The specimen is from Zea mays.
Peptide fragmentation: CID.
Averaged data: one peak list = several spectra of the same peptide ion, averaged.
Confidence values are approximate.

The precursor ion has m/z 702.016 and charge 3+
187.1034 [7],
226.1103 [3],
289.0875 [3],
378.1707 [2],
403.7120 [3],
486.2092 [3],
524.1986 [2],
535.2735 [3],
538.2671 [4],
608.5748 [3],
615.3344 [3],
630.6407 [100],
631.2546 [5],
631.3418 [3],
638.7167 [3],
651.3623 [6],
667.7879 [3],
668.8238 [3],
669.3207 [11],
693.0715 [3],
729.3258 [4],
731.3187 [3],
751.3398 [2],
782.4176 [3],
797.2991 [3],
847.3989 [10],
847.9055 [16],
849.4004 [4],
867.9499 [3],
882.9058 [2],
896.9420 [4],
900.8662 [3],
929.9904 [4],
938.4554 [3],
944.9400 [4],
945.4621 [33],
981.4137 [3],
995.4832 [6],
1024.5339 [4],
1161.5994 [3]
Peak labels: 669.32 = y5, 782.42 = y6, 1024.53 = y8, 1161.60 = y9, 847.40 = y13++, 896.94 = y14++, 945.46 = y15++, 630.64 = y15+++, 538.27 = y4-NH3, 187.10 = a2, 729.33 = internal PVC(cam)QPF, 847.91 = y13++ M+1
Leading candidate: DVPVC(cam)QPFHLELNFFNK (90%)
Mods: carbamidomethylation on C5; Elemental formula: C98H142N24O26S; Calculated mass: 2103.0248 Da; Matched intensity: 69%